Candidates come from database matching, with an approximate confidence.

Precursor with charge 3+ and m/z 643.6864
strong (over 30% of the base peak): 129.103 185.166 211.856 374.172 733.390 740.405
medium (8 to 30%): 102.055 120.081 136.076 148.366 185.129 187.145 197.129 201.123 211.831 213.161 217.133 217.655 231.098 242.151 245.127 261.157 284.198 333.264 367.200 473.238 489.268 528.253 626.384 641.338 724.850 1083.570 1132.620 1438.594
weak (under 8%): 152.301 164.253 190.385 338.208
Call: GGREQIVITEIPFEVNK
Confidence in the match: fairly high, 90%
Close rivals: none in contention
Monoisotopic mass: 1928.0367 Da; Share of listed intensity explained: 47%; Cleavages seen: 6 of 16; From protein: DNA topoisomerase 4 subunit A (parC, Q45066); Species: Bacillus subtilis; Precursor neutral mass: 1928.037 Da; Order taken from the database: G1-Q5, I8-I11, P12-F13, E14-V15, N16-K17
Ions assigned: E immonium (102.06), F immonium (120.08), y1-H2O (129.10), y2 (261.16), y6 2+ (367.20), int. PFE (374.17), int. PFEV (473.24), y4 (489.27), b5 (528.25), b6 (641.34), y6 (733.39), b7 (740.41)

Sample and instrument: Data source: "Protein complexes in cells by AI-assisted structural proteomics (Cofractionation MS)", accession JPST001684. Material from Bacillus subtilis subsp. subtilis str. 168 was analysed. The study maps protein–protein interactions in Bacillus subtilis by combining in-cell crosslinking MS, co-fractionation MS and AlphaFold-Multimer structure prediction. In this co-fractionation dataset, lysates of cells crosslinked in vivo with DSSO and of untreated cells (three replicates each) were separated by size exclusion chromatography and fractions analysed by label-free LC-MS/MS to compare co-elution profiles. Recorded for this sample: strain: 168. Digestion protease: trypsin. Instrument = Q Exactive.